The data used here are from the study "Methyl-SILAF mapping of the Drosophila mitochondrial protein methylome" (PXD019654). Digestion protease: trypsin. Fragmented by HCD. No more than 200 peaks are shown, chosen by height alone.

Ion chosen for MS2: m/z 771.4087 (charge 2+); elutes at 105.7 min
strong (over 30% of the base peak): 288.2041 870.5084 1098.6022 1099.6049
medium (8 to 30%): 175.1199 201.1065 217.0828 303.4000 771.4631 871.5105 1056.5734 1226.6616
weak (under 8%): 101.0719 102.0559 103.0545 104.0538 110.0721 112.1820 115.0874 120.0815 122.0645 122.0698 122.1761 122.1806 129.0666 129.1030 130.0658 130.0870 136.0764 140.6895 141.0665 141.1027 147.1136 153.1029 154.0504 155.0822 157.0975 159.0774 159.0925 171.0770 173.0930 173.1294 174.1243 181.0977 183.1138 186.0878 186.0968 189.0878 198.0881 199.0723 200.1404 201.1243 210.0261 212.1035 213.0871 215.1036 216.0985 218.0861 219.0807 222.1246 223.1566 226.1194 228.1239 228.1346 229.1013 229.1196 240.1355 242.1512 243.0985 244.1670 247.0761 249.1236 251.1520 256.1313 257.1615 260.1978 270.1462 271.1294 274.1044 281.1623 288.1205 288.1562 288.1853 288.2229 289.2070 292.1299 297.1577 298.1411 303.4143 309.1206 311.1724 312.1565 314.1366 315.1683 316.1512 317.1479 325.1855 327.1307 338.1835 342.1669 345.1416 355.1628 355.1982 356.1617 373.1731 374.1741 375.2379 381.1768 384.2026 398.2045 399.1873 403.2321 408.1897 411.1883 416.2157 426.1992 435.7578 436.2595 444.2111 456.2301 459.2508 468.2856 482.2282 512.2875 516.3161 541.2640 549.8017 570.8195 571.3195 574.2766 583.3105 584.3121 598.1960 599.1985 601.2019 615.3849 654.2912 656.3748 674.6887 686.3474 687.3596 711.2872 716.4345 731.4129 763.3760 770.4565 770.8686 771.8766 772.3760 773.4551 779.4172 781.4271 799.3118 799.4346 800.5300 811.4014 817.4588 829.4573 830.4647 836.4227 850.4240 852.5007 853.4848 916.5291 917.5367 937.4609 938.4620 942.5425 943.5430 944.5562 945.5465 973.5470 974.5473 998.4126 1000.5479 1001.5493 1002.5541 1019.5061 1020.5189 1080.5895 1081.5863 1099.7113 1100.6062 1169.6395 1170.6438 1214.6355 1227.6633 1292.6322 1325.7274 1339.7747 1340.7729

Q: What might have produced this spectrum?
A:
* SEVGAPMPGTVIDIR, confident, 99%

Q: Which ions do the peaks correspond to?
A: 101.0719 internal GA-CO, 102.0559 E immonium, 104.0538 M immonium, 129.0666 internal GA, 129.1030 internal VG-CO, 141.0665 internal GT-H2O, 155.0822 internal PG, 157.0975 internal VG, 159.0774 internal GT, 173.1294 internal TV-CO, 175.1199 y1, 183.1138 internal TV-H2O, 189.0878 a2, 199.0723 b2-H2O, 201.1065 internal PM-CO, 201.1243 internal TV, 217.0828 b2, 218.0861 b2 iso1, 226.1194 internal GAP, 228.1346 internal VGA, 229.1013 internal PM, 229.1196 internal EV, 256.1313 internal PGT, 288.1562 a3, 288.2041 y2, 289.2070 y2 iso1, 298.1411 b3-H2O, 316.1512 b3, 325.1855 internal VGAP, 355.1628 b4-H2O, 355.1982 internal PGTV, 373.1731 b4, 374.1741 b4 iso1, 403.2321 y3, 416.2157 a5, 426.1992 b5-H2O, 435.7578 y8^2+, 436.2595 y8^2+ iso1, 444.2111 b5, 468.2856 internal PGTVI, 516.3161 y4, 541.2640 b6, 549.8017 y10^2+, 583.3105 internal PGTVID, 584.3121 internal PGTVID iso1, 615.3849 y5, 654.2912 b7-H2O, 716.4345 y6, 773.4551 y7, 852.5007 y8-H2O, 853.4848 y8-NH3, 870.5084 y8, 871.5105 y8 iso1, 1001.5493 y9, 1002.5541 y9 iso1, 1080.5895 y10-H2O, 1098.6022 y10, 1099.6049 y10 iso1, 1100.6062 y10 iso2, 1169.6395 y11, 1170.6438 y11 iso1, 1226.6616 y12, 1227.6633 y12 iso1, 1325.7274 y13

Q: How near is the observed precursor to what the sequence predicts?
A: We calculate m/z 771.4032, so the error is +7.1 ppm.

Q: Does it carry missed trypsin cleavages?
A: The peptide contains none.